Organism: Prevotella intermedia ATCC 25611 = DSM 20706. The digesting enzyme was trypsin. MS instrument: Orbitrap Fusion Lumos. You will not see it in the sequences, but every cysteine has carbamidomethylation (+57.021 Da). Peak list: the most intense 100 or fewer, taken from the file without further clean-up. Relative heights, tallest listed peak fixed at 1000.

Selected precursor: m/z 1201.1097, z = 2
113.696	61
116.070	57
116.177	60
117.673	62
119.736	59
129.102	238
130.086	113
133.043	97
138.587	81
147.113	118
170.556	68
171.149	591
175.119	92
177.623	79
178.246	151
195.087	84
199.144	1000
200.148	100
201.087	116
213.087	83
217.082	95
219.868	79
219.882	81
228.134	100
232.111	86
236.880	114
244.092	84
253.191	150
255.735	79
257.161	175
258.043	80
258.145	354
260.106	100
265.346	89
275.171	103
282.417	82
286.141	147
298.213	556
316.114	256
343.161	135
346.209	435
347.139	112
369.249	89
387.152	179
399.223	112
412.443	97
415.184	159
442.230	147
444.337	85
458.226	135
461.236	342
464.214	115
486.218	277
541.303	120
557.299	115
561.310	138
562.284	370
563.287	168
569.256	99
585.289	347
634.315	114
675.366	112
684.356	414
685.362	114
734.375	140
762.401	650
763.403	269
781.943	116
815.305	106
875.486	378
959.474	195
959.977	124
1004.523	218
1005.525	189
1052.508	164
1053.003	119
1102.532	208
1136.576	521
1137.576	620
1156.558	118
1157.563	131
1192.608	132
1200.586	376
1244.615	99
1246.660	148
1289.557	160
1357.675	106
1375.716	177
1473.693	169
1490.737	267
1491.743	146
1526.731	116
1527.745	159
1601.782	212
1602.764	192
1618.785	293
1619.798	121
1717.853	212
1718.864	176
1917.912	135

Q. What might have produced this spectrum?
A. VVVADGE(me)VQDENKEISLTDAQK (confidence 90%)

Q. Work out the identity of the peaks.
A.
199.14 b2
762.40 y7
171.15 a2
298.21 b3
346.21 y3
684.36 b7
875.49 y8
562.28 y5
258.15 y2-NH3
461.24 y4
1618.79 y14
486.22 E(me)VQD internal
763.40 y7 isotope
1490.74 y13
316.11 DGE(me) internal
129.10 y1-H2O
1004.52 y9
1601.78 y14-NH3
1717.85 y15
959.47 y17++
1005.53 y9 isotope
387.15 ADGE(me) internal
1375.72 y12
1718.86 y15 isotope
257.16 y2-H2O
1473.69 y13-NH3
563.29 y5 isotope
1052.51 y19++
415.18 DGE(me)V internal
1527.75 b14 isotope
1246.66 y11
286.14 VAD internal
1491.74 y13 isotope
343.16 VQD internal
1192.61 precursor-NH3++
959.98 y17++ isotope
1619.80 y14 isotope
541.30 b6
1053.00 y19++ isotope
147.11 y1
1526.73 b14
201.09 GE(me) internal
685.36 b7 isotope
130.09 y1-NH3
675.37 y6
275.17 y2
228.13 VQ internal
200.15 b2 isotope
217.08 TD internal
369.25 b4
244.09 QD internal